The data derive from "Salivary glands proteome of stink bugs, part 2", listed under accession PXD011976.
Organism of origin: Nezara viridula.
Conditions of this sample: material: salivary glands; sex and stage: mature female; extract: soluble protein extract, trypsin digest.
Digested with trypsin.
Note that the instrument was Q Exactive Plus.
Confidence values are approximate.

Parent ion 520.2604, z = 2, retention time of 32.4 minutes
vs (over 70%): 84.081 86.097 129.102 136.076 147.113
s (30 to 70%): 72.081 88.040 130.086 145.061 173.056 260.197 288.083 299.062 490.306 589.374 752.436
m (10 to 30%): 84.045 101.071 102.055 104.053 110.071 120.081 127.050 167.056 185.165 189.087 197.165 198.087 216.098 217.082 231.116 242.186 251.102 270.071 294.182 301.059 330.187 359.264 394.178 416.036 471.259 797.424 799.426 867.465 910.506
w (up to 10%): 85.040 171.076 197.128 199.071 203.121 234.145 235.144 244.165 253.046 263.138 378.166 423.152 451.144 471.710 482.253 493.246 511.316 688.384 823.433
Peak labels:
147.113: y1 +K
260.197: y2 +L
359.264: y3 +V
490.306: y4 +M
589.374: y5 +V
752.436: y6 +Y
867.465: y7 +D
173.056: b2 +DG
288.083: b3 +D
451.144: b4 +Y
129.102: y1-H2O
130.086: y1-NH3
242.186: y2-H2O
270.071: b3-H2O
88.040: a1
145.061: a2
423.152: a4
203.121: VM-CO internal
231.116: VM internal
235.144: YV-CO internal
263.138: YV internal
330.187: VMV internal
378.166: DYV internal
394.178: YVM internal
493.246: YVMV internal
72.081: imm. V
84.081: imm. K-NH3
86.097: imm. L/I
104.053: imm. M
136.076: imm. Y
Plausible peptides:
1. DGDYVMVLK	99%
Modified residues: none
Theoretical neutral mass: 1038.5056 Da
Intensity explained: 71%
Backbone bonds with an ion: 7 of 8
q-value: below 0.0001
Source protein: Malectin domain-containing protein (NEZAVI_LOCUS12477, A0A9P0MUJ1)
Residues: 100-108
Stretches of unproven order: D1-G2